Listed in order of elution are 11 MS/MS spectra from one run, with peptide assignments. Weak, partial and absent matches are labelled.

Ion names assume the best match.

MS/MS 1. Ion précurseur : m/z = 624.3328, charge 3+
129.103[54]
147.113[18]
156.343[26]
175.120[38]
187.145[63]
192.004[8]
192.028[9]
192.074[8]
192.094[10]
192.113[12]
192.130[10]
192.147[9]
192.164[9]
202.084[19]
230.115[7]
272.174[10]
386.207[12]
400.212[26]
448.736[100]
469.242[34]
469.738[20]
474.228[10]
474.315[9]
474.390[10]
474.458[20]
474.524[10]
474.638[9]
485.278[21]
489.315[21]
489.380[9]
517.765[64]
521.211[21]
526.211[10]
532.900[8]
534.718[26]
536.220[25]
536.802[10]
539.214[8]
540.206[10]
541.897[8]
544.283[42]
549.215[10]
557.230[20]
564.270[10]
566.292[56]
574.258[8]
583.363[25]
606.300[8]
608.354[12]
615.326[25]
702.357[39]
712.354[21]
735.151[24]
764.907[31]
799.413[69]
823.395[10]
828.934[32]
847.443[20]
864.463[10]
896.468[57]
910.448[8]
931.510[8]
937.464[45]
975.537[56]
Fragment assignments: 175.120 y1; 272.174 y2; 615.326 y6; 702.357 y7; 799.413 y8; 400.212 y8^2+; 896.468 y9; 448.736 y9^2+; 764.907 y15^2+; 828.934 y16^2+; 847.443 b8; 975.537 b9; 536.802 b10^2+; 187.145 a2
Leading candidate: TLQGPAEKKPPSGSQAPR with a sodium ion in place of a proton (+21.982 Da) (unlocalised)
Conf.: 90%
Measured neutral mass: 1869.977 Da

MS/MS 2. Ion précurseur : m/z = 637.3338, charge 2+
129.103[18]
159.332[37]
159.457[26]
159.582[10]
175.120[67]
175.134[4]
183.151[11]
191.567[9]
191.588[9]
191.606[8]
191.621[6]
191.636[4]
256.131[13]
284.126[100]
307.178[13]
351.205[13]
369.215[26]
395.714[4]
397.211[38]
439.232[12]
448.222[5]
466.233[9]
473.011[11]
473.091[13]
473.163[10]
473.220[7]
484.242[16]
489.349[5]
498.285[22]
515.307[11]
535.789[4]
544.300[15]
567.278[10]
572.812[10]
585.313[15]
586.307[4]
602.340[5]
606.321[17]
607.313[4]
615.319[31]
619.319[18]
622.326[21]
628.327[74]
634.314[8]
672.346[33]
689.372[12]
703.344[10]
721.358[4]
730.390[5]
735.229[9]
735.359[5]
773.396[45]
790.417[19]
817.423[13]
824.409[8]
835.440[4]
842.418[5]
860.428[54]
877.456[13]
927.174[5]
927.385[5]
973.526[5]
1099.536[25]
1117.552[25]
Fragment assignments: 175.120 y1; 515.307 y4; 602.340 y5; 689.372 y6; 790.417 y7; 395.714 y7^2+; 877.456 y8; 439.232 y8^2+; 544.300 y10^2+; 572.812 y11^2+; 284.126 b3; 397.211 b4; 484.242 b5; 1099.536 b11; 498.285 y4-NH3; 585.313 y5-NH3; 672.346 y6-NH3; 773.396 y7-NH3; 860.428 y8-NH3; 973.526 y9-NH3; 535.789 y10-NH3^2+; 466.233 b5-H2O; 567.278 b6-H2O; 256.131 a3; 369.215 a4; 628.327 prec-H2O^2+
Leading candidate: (+27.99)-TGPLSTSSPSRR
Conf.: 90%
Mods: formylation on the N-terminus
Matched intensity: 61%
Measured neutral mass: 1272.653 Da

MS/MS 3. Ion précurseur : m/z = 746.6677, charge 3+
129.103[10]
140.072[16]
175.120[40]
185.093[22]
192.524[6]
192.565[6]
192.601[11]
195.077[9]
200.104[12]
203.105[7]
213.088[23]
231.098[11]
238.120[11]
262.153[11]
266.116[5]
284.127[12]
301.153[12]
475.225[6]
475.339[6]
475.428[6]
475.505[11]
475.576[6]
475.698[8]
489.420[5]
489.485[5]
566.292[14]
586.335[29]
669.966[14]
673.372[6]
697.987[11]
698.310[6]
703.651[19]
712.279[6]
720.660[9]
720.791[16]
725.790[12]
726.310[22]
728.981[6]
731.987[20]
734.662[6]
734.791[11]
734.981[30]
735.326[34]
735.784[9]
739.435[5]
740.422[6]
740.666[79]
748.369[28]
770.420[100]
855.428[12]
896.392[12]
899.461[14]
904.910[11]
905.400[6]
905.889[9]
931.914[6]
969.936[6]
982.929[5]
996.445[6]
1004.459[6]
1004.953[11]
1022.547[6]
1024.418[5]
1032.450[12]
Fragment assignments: 175.120 y1; 262.153 y2; 586.335 y5; 673.372 y6; 770.420 y7; 904.910 y16^2+; 1004.459 y18^2+; 669.966 y18^3+; 703.651 y19^3+; 231.098 b2; 896.392 y16-NH3^2+; 213.088 b2-H2O; 284.127 b3-H2O; 203.105 a2; 740.666 prec-H2O^3+; 301.153 int TAQ; 1004.953 y18^2+ isotope
Leading candidate: ETAQNTQTGNQQEPSPNLSR with a calcium ion in place of two protons (+37.947 Da); the site is not settled
Conf.: 40%
Measured neutral mass: 2236.981 Da

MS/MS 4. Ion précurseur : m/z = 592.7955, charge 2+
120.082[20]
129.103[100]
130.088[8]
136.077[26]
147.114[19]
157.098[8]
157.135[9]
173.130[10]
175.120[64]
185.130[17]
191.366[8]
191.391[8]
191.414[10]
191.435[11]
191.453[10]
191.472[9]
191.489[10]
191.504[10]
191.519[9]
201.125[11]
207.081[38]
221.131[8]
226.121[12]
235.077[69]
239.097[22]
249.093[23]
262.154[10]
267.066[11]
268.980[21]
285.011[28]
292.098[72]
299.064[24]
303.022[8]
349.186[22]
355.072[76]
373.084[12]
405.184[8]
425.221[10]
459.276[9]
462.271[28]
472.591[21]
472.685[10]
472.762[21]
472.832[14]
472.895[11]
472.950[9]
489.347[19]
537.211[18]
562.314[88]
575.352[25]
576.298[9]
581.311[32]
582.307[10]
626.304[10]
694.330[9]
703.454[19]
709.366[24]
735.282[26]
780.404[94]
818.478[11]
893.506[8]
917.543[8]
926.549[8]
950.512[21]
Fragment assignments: 175.120 y1; 262.154 y2; 425.221 y3; 581.311 y5; 709.366 y6; 780.404 y7; 950.512 y9; 235.077 b2; 292.098 b3; 405.184 b4; 207.081 a2; 136.077 Imm-Y
Leading candidate: M(+31.99)AGIAQGVYSR
Conf.: 85%
Mods: dioxidation on M1
Matched intensity: 33%
Measured neutral mass: 1183.576 Da

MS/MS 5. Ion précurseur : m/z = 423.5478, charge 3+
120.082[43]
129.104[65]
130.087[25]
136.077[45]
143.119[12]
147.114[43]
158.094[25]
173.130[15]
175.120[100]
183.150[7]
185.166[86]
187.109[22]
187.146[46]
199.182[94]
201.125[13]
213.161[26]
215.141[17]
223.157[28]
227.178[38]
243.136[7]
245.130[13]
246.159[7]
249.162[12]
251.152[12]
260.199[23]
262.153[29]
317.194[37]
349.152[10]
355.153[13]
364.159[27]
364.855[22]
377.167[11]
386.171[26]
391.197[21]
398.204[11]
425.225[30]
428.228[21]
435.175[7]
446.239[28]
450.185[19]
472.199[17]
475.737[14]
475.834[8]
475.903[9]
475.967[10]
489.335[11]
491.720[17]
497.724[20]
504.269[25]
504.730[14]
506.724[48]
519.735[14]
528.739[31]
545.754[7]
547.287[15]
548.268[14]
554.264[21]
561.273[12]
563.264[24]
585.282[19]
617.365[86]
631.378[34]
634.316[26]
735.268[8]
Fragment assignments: 175.120 y1; 246.159 y2; 317.194 y3; 446.239 y4; 547.287 y5; 634.316 y6; 472.199 y9^2+; 528.739 y10^2+; 585.282 y11^2+; 213.161 b2; 158.094 y1-NH3; 428.228 y4-H2O; 435.175 y8-NH3^2+; 519.735 y10-H2O^2+; 185.166 a2
Leading candidate: VLLGDVSTEAAR, carrying a calcium ion in place of two protons (+37.947 Da) at an undetermined site
Conf.: 90%
Measured neutral mass: 1267.622 Da

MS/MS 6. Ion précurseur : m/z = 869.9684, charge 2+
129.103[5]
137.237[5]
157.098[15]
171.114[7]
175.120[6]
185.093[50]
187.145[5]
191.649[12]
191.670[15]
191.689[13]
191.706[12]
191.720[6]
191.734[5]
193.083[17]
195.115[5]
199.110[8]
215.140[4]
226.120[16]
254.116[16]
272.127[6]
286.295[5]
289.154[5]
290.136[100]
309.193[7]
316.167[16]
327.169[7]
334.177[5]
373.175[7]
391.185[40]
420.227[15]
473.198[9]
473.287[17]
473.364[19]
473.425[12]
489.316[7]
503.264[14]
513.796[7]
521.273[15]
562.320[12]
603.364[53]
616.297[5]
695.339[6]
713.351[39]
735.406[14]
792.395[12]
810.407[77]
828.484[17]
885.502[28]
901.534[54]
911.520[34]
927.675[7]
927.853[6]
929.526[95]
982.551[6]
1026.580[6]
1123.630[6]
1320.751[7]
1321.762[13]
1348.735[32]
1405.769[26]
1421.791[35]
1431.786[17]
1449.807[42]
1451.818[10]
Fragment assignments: 193.083 y2; 290.136 y3; 391.185 y4; 616.297 y6; 713.351 y7; 810.407 y8; 1405.769 y13; 334.177 b3; 603.364 b5; 828.484 b7; 929.526 b8; 1026.580 b9; 513.796 b9^2+; 1123.630 b10; 562.320 b10^2+; 1348.735 b12; 1449.807 b13; 272.127 y3-H2O; 373.175 y4-H2O; 695.339 y7-H2O; 792.395 y8-H2O; 316.167 b3-H2O; 911.520 b8-H2O; 1431.786 b13-H2O; 901.534 a8; 1320.751 a12; 1421.791 a13; 157.098 int PS-CO; 171.114 int TP-CO; 185.093 int PS; 195.115 int PP; 199.110 int TP; 226.120 int PQ; 327.169 int PQT; 420.227 int PPPQ; 521.273 int PQTPP
Leading candidate: FSVIRPQTPPPQTPSS
Conf.: 99%
Mods: none
Matched intensity: 76%
Measured neutral mass: 1737.922 Da
Specificity: one end was not made by the enzyme

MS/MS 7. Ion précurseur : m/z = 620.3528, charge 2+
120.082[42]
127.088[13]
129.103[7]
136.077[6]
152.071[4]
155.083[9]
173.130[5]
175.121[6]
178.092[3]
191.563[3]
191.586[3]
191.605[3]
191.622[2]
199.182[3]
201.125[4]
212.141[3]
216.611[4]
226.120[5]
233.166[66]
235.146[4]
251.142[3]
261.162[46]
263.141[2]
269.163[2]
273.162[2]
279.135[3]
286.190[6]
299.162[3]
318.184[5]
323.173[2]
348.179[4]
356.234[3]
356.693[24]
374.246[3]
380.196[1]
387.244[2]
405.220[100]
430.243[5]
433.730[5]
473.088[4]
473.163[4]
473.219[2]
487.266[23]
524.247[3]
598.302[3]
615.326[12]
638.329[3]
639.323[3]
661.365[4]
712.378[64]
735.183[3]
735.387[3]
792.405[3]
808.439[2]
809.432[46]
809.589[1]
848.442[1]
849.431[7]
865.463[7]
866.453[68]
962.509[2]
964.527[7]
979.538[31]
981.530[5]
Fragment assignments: 286.190 y2; 430.243 y4; 487.266 y5; 615.326 y6; 712.378 y7; 356.693 y7^2+; 809.432 y8; 405.220 y8^2+; 866.453 y9; 433.730 y9^2+; 979.538 y10; 261.162 b2; 374.246 b3; 269.163 y2-NH3; 598.302 y6-NH3; 299.162 y6-H2O^2+; 348.179 y7-NH3^2+; 792.405 y8-NH3; 848.442 y9-H2O; 849.431 y9-NH3; 962.509 y10-NH3; 356.234 b3-H2O; 233.166 a2; 127.088 int GP-CO; 155.083 int GP; 226.120 int PQ; 323.173 int PPQ; 380.196 int GPPQ; 524.247 int PPQGGS; 120.082 Imm-F
Leading candidate: FLLGPPQGGSPR(+14.02)
Conf.: 65%
Measured neutral mass: 1238.691 Da

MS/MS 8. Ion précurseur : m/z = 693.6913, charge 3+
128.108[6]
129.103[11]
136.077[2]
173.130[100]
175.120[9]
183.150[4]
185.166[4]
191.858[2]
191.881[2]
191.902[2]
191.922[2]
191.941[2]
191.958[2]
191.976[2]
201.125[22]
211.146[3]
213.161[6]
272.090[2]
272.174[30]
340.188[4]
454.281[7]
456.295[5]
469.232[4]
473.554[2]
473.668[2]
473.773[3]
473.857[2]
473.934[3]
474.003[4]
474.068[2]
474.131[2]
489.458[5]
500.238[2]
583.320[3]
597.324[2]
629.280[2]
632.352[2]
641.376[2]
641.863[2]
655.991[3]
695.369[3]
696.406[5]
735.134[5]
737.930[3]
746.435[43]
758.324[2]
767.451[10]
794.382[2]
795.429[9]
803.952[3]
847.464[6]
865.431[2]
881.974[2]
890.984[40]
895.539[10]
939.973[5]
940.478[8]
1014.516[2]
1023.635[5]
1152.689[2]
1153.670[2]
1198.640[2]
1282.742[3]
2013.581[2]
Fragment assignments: 175.120 y1; 272.174 y2; 794.382 y6; 865.431 y7; 795.429 y13^2+; 939.973 y16^2+; 201.125 b2; 454.281 y4-H3PO4; 583.320 y5-H3PO4; 696.406 y6-H3PO4; 767.451 y7-H3PO4; 895.539 y8-H3PO4; 1023.635 y9-H3PO4; 1152.689 y10-H3PO4; 641.376 y11-H3PO4^2+; 746.435 y13-H3PO4^2+; 803.952 y14-H3PO4^2+; 847.464 y15-H3PO4^2+; 890.984 y16-H3PO4^2+; 173.130 a2; 183.150 int PL-CO; 211.146 int PL; 340.188 int PLE; 469.232 int PLEE; 940.478 y16^2+ isotope
Leading candidate: SISSDPLEEKKALEIS(+79.97)PR
Conf.: 95%
Mods: phosphorylation on S16
Matched intensity: 75%
Measured neutral mass: 2078.052 Da

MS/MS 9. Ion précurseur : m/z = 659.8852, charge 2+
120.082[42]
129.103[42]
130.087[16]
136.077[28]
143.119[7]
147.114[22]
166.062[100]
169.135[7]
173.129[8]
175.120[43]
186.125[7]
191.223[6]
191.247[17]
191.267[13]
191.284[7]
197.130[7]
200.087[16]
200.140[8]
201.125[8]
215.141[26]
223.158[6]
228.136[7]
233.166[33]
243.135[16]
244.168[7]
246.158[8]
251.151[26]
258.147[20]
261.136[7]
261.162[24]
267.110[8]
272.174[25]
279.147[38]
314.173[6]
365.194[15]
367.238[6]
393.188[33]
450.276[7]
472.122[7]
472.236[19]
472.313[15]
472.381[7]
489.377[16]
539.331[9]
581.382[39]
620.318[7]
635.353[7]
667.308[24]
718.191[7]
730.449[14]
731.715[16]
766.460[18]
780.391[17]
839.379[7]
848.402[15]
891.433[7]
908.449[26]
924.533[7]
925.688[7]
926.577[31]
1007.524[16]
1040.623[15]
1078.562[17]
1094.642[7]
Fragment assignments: 147.114 y1; 730.449 y7; 926.577 y9; 1040.623 y10; 166.062 b1; 279.147 b2; 393.188 b3; 129.103 y1-H2O; 130.087 y1-NH3; 258.147 y2-NH3; 261.136 b2-H2O; 472.236 b4-H2O; 251.151 a2; 365.194 a3
Leading candidate: (+27.99)-HINPVAASLIQK
Conf.: 40%
Measured neutral mass: 1317.756 Da

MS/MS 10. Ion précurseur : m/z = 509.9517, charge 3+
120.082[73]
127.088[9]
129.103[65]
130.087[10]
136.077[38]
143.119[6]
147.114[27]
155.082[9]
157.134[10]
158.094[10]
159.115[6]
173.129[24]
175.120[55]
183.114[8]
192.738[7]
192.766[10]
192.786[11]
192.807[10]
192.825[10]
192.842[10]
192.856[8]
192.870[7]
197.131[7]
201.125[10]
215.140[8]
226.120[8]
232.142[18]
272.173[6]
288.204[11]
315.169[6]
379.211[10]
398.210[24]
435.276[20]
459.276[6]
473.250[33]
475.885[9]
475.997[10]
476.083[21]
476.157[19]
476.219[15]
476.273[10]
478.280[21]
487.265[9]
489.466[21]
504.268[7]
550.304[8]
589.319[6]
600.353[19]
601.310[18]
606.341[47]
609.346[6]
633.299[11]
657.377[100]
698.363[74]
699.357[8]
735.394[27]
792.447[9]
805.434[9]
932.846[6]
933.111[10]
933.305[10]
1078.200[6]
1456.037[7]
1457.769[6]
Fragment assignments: 175.120 y1; 232.142 y2; 379.211 y3; 478.280 y4; 606.341 y5; 792.447 y7; 398.210 b4; 158.094 y1-NH3; 589.319 y5-NH3; 805.434 b8-H2O; 504.268 prec-NH3^3+; 315.169 int QSV; 120.082 Imm-F
Leading candidate: (+27.99)-PSKGPLQSVQVFGR
Conf.: 70%
Close rivals: PSK(+27.99)GPLQSVQVFGR (15%); PS(+27.99)KGPLQSVQVFGR (5%)
The fragments leave the site open.
Measured neutral mass: 1526.833 Da

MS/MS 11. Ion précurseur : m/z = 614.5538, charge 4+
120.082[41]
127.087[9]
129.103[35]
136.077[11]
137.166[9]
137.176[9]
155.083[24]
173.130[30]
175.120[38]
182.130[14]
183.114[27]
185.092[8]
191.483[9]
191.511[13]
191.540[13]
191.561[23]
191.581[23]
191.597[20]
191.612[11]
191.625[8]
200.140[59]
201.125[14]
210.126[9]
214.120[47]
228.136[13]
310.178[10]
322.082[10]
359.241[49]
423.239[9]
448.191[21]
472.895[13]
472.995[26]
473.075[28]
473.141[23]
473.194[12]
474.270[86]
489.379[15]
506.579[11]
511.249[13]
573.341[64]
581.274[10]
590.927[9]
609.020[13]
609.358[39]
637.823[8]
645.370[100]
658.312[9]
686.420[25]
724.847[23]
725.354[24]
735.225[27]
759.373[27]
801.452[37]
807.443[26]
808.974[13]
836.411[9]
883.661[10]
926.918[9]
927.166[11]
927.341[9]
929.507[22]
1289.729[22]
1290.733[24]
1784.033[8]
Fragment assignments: 175.120 y1; 359.241 y3; 474.270 y4; 573.341 y5; 686.420 y6; 801.452 y7; 929.507 y8; 155.083 b2; 322.082 b3; 448.191 b12^3+; 658.312 b13-H3PO4^2+; 836.411 b16-H3PO4^2+; 127.087 a2
Leading candidate: GPS(+79.97)PSASQREHQALQDLVDLAR
Conf.: 90%
Mods: phosphorylation on S3
Matched intensity: 28%
Measured neutral mass: 2454.186 Da

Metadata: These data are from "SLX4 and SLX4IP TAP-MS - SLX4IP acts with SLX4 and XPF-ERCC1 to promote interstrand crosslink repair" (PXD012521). The sample comes from Homo sapiens. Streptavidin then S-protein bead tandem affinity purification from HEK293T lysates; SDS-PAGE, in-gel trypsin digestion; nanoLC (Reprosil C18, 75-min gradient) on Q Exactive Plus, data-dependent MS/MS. Sample conditions: strain: HEK293T; material: cells; treatment: untreated; extract: tandem affinity purification (streptavidin and S-protein beads). Digestion of the proteins employed trypsin. Acquired with HCD fragmentation.